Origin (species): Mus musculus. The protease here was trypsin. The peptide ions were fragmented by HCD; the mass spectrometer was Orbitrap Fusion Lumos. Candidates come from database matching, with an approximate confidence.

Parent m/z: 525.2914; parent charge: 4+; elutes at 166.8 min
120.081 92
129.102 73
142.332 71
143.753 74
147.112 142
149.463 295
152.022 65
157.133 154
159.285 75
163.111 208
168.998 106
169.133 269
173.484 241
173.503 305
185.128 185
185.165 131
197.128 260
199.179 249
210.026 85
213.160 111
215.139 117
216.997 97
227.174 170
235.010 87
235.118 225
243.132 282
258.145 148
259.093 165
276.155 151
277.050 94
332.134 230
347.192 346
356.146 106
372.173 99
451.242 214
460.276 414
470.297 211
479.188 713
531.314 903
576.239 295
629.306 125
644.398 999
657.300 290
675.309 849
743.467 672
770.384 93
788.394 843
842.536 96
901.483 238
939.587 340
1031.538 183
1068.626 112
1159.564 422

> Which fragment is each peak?
147.112 y1 +K, 276.155 y2 +E, 347.192 y3 +A, 460.276 y4 +L, 531.314 y5 +A, 644.398 y6 +L, 743.467 y7 +V, 842.536 y8 +V, 939.587 y9 +P, 470.297 y9²⁺, 1068.626 y10 +E, 235.118 b2 +HP, 479.188 b4 +DE, 576.239 b5 +P, 675.309 b6 +V, 788.394 b7 +L, 901.483 b8 +L, 451.242 b8²⁺, 1159.564 b10 +EE, 129.102 y1-H2O, 258.145 y2-H2O, 332.134 b3-H2O, 657.300 b6-H2O, 770.384 b7-H2O, 157.133 internal LA-CO, 169.133 internal PV-CO, 185.128 internal LA, 185.165 internal VL-CO, 197.128 internal PV, 199.179 internal LL-CO, 213.160 internal VL, 215.139 internal LE-CO, 227.174 internal LL, 243.132 internal LE, 259.093 internal EE, 356.146 internal EEP

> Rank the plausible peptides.
HPDEPVLLEEPVVLALAEK, secure, 99%

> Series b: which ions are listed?
b2, b4, b5, b6, b7, b8 and b10.